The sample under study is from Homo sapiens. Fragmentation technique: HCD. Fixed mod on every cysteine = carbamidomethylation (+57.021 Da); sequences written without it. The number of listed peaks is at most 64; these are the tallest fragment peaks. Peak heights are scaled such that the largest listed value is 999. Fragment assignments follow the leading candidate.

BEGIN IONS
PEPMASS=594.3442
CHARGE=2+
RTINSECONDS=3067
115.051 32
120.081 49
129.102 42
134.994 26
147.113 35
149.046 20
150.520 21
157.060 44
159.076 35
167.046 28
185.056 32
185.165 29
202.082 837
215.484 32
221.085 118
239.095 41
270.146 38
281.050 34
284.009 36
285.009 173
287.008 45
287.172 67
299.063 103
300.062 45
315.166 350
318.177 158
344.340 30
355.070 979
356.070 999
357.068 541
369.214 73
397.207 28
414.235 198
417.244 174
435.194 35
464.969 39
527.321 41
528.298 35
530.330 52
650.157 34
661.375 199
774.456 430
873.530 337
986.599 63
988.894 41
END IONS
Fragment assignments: y1+ at 147.113, y3+ at 318.177, y4+ at 417.244, y5+ at 530.330, y6+ at 661.375, y7+ at 774.456, y8+ at 873.530, y9+ at 986.599, b2+ at 202.082, b3+ at 315.166, b4+ at 414.235, b5+ at 527.321, y1-H2O+ at 129.102, b2-NH3+ at 185.056, b4-NH3+ at 397.207, a3+ at 287.172
Suggested sequence: SNIVIMLVGNK (confident)
Modifications: none
Molecular formula: C52H94N14O15S
Theoretical neutral mass: 1186.6744 Da
Precursor mass error: -0.4 ppm
Explained intensity: 45%
Cleavages seen: 8 of 10
Neutral mass: 1186.674 Da
Order not shown by the fragments: S1-N2, G9-N10